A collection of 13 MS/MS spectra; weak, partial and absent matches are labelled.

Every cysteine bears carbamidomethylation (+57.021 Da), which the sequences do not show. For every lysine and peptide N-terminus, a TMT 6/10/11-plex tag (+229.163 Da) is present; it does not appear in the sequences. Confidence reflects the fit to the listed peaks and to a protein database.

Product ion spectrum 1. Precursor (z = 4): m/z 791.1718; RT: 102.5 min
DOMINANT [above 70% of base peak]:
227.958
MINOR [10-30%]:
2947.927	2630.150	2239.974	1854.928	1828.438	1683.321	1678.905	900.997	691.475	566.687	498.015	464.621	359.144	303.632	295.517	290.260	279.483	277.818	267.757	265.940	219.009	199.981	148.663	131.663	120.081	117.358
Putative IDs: none found

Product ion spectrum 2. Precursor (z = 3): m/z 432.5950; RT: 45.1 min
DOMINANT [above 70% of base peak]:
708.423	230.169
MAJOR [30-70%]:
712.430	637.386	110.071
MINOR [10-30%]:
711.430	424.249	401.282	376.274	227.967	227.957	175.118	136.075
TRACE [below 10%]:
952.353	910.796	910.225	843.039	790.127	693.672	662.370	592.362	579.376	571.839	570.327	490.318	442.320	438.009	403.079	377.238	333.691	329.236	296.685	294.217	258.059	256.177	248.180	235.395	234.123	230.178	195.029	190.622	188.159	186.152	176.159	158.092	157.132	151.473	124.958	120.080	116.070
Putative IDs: unknown

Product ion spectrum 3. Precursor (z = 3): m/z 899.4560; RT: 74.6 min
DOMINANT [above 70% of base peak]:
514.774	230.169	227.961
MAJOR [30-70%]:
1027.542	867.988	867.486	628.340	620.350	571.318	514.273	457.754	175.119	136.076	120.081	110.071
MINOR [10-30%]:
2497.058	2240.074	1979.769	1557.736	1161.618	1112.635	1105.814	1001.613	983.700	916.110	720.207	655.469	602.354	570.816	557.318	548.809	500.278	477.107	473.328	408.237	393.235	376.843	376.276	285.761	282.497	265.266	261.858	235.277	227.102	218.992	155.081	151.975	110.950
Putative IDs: unknown

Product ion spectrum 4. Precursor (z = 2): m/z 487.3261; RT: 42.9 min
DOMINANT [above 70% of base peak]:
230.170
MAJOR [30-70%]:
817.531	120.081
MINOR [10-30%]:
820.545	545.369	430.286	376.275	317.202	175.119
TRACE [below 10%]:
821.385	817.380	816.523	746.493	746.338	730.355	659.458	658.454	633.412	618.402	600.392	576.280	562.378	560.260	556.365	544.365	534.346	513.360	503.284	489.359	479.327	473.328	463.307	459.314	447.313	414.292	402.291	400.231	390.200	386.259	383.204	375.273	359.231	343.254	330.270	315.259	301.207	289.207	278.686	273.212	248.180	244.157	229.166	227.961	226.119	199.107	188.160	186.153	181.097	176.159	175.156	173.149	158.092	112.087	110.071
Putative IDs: no reliable match

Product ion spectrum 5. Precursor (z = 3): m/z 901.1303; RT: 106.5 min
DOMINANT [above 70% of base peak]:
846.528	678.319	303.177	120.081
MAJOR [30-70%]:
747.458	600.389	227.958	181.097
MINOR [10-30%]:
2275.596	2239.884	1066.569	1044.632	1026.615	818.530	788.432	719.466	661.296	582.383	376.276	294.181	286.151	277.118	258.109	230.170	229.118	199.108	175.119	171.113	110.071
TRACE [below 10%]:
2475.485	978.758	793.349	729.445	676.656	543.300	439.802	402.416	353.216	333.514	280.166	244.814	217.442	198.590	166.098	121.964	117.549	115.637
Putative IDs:
1. LGISFVPTIVFENDFDPYDQR [90%]
Molecular formula: C123[13C]4H186N27[15N]O37
Protein: GILT-like protein 3 (GILT3, Q9VCK2)
Location: 167-187
Species: Drosophila melanogaster
Marked peaks:
m/z 175.119: y(1) +R
m/z 303.177: y(2) +Q
m/z 678.319: y(5) +PYD
m/z 793.349: y(6) +D
m/z 600.389: b(4)
m/z 747.458: b(5) +F
m/z 846.528: b(6) +V
m/z 1044.632: b(8) +PT
m/z 286.151: y(2)-NH3
m/z 661.296: y(5)-NH3
m/z 582.383: b(4)-H2O
m/z 729.445: b(5)-H2O
m/z 1026.615: b(8)-H2O
m/z 719.466: a(5)
m/z 818.530: a(6)
m/z 171.113: internal GI
m/z 181.097: internal PT-H2O
m/z 199.108: internal PT
m/z 277.118: internal FE
m/z 120.081: imm F
m/z 230.170: cleaved tag

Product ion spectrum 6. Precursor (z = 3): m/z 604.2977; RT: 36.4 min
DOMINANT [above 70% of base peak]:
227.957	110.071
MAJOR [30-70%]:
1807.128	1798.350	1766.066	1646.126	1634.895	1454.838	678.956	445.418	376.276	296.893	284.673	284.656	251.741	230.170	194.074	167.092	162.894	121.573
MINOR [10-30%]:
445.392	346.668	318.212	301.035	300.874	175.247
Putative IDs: unassigned

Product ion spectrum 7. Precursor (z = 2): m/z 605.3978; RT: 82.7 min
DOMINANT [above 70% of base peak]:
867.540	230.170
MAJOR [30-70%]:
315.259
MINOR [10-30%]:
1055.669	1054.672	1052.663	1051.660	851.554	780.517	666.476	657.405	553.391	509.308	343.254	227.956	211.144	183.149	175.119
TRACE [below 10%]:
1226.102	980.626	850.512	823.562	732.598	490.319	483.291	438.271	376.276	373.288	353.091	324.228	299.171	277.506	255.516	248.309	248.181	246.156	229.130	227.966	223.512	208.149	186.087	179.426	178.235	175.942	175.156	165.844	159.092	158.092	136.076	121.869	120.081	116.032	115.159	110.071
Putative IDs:
1. LPLINALAR [95%]
Molecular formula: C53[13C]4H101N14[15N]O13
Marked peaks:
m/z 175.119: y(1) +R
m/z 246.156: y(2) +A
m/z 657.405: y(6)
m/z 867.540: y(8) +PL
m/z 343.254: b(1) +L
m/z 553.391: b(3) +PL
m/z 666.476: b(4) +I
m/z 780.517: b(5) +N
m/z 851.554: b(6) +A
m/z 158.092: y(1)-NH3
m/z 229.130: y(2)-NH3
m/z 850.512: y(8)-NH3
m/z 315.259: a(1)
m/z 823.562: a(6)
m/z 183.149: internal PL-CO
m/z 186.087: internal NA
m/z 211.144: internal PL
m/z 299.171: internal INA
m/z 324.228: internal PLI
m/z 438.271: internal PLIN
m/z 509.308: internal PLINA
m/z 230.170: cleaved tag

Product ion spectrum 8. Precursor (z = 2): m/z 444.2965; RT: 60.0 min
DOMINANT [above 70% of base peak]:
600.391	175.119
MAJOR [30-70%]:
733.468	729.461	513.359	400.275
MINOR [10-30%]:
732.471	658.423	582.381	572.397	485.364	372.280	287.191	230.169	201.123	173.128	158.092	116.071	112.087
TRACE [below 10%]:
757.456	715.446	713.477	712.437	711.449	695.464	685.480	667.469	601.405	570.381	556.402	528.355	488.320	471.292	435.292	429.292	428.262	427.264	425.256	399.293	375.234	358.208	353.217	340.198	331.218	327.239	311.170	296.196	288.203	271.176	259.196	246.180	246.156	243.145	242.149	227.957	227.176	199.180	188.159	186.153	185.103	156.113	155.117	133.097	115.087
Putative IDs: not identified

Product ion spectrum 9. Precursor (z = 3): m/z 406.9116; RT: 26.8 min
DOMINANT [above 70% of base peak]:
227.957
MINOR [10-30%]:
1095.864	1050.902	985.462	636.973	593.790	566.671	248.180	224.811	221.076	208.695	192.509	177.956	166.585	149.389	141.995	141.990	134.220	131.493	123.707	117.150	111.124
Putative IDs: unassigned

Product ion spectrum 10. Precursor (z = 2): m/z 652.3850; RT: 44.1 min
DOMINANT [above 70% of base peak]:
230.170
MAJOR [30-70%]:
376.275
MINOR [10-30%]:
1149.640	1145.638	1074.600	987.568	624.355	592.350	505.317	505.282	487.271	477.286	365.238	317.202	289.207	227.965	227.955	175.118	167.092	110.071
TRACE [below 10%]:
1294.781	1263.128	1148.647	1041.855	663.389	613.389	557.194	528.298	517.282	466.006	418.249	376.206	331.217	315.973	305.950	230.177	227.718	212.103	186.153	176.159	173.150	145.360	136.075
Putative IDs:
1. SPNLASEK [90%]
Molecular formula: C51[13C]8H100N12[15N]2O18
Protein: Uncharacterized protein, isoform L (Dmel\CG11905, M9NFI4)
Location: 318-325
Species: Drosophila melanogaster
Marked peaks:
m/z 376.275: y(1) +K
m/z 505.317: y(2) +E
m/z 592.350: y(3) +S
m/z 663.389: y(4) +A
m/z 987.568: y(7) +PNL
m/z 317.202: b(1) +S
m/z 528.298: b(3) +PN
m/z 624.355: b(4)-NH3
m/z 289.207: a(1)
m/z 230.170: cleaved tag

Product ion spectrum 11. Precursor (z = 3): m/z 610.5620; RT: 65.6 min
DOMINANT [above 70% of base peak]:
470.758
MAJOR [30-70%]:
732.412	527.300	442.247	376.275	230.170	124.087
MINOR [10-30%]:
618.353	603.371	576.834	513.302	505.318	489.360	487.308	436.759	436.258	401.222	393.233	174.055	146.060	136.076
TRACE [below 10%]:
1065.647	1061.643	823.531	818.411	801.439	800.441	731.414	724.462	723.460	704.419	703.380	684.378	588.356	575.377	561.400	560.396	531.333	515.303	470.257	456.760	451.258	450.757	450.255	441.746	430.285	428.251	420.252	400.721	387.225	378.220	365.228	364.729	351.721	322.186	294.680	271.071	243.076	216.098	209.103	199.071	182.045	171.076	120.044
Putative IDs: none found

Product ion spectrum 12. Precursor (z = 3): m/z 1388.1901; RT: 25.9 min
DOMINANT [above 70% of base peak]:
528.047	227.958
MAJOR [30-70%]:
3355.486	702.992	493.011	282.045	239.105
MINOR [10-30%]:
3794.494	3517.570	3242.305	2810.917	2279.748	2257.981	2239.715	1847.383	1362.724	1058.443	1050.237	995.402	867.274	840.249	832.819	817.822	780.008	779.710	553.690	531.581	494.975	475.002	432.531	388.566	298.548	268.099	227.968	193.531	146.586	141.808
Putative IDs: no peptide assigned

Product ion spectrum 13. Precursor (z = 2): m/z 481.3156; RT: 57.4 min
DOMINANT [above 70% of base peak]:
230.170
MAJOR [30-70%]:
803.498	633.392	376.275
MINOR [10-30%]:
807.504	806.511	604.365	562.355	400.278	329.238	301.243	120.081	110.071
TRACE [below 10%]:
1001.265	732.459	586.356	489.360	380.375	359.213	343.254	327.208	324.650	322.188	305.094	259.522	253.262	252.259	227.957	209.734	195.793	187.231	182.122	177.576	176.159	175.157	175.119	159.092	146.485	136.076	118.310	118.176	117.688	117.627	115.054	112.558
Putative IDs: not identified

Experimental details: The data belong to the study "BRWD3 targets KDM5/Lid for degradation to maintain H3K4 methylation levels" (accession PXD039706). Sample origin: Drosophila melanogaster. The sample: material: embryos; time: 18-24 h after egg laying; extract: anti-HA immunoprecipitation; mixed conditions: BRWD3-HA IP and Oregon-R control IP, 3 replicates each. Proteins were subjected to digestion with trypsin. The peptide ions were fragmented by HCD; the mass spectrometer was Orbitrap Fusion.